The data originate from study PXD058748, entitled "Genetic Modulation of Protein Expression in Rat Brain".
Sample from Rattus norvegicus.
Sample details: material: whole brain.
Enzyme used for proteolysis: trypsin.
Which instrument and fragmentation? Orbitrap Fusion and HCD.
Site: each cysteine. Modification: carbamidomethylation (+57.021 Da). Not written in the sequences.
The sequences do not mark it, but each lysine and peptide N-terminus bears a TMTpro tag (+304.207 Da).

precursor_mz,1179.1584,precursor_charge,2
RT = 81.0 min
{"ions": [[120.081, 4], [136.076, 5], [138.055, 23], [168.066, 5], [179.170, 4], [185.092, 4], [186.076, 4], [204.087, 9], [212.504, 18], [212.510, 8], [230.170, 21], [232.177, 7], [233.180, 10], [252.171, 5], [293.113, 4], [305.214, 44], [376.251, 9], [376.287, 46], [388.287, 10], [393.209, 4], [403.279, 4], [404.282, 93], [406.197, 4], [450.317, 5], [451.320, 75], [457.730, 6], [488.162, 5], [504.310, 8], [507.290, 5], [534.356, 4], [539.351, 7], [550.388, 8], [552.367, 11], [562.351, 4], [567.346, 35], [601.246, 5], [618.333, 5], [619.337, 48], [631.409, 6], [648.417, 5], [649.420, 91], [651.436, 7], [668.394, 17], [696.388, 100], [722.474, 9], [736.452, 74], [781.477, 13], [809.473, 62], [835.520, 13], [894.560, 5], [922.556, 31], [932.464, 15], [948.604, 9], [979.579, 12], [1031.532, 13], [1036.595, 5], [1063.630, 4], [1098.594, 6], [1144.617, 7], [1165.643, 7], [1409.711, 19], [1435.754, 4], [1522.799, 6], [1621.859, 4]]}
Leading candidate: VYELLGGEEDIVSPTK, secure, 99%
Modified residues: only the fixed ones; Elemental formula: C94[13C]14H175N19[15N]4O34; Calculated monoisotopic mass: 2356.3023 Da; Mass error: -0.0 ppm; Organism: Rattus norvegicus; Observed mass: 2356.302 Da
Labelled peaks:
ion	m/z
y1	451.320
y2	552.367
y3	649.420
y4	736.452
y5	835.520
y6	948.604
y7	1063.630
y11	1435.754
b1	404.282
b2	567.346
b3	696.388
b4	809.473
b5	922.556
b6	979.579
b7	1036.595
b8	1165.643
b10	1409.711
b11	1522.799
b12	1621.859
y2-H2O	534.356
y3-H2O	631.409
a1	376.287
a2	539.351
a3	668.394
a4	781.477
a5	894.560
internal SP	185.092
internal YE	293.113
internal YEL	406.197
immonium Y	136.076
whole tag	305.214